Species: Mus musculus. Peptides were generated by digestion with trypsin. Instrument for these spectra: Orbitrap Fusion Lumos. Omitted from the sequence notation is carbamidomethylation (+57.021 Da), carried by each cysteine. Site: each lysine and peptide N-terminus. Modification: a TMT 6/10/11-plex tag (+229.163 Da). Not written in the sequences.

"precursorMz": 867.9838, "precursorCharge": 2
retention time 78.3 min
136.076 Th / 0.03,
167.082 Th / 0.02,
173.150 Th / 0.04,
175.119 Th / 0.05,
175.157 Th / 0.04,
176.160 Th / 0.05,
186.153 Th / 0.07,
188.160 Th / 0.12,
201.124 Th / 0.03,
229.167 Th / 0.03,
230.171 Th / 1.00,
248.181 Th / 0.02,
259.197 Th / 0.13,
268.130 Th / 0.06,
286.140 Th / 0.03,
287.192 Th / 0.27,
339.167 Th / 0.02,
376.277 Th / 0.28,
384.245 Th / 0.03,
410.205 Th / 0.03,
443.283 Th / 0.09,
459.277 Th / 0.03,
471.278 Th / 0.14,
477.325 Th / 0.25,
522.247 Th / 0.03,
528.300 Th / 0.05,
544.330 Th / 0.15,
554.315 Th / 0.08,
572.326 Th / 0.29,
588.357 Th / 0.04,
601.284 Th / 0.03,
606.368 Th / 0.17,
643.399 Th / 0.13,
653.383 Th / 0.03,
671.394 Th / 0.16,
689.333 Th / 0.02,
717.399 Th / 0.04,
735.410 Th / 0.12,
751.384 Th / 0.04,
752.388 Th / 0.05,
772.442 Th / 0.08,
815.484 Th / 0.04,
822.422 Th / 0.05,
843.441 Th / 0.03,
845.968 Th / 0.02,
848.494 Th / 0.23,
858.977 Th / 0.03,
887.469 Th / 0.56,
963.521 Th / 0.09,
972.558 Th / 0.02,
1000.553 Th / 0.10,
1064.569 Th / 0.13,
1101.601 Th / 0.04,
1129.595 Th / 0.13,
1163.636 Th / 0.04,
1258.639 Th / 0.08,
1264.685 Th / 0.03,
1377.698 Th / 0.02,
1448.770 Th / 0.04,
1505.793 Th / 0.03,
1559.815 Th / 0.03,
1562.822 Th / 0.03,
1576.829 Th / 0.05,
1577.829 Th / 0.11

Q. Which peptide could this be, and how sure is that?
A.
#1 GPSTVTDLEETK - 0.99

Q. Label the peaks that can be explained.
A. 230.17 = tag ion; 887.47 = b7; 572.33 = b4; 376.28 = y1; 287.19 = b1; 477.33 = y2; 848.49 = y5; 606.37 = y3; 671.39 = b5; 544.33 = a4; 471.28 = b3; 643.40 = a5; 1129.60 = b9; 1064.57 = y7; 259.20 = a1; 735.41 = y4; 1000.55 = b8; 963.52 = y6; 443.28 = a3; 554.32 = b4-H2O; 1258.64 = b10; 772.44 = b6; 268.13 = internal PST-H2O; 1448.77 = y11; 1163.64 = y8; 588.36 = y3-H2O; 1101.60 = a9; 717.40 = y4-H2O; 601.28 = internal PSTVTD; 858.98 = precursor-H2O++; 653.38 = b5-H2O; 384.25 = b2; 286.14 = internal PST; 1264.69 = y9; 201.12 = internal TV; 972.56 = a8

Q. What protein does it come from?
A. AP-2 complex subunit alpha-2 (Ap2a2, P17427), residues 620 to 631.

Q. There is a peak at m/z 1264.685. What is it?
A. At m/z 1264.685 the ion is y9, which denotes the last 9 residues (TVTDLEETK), charge 1+.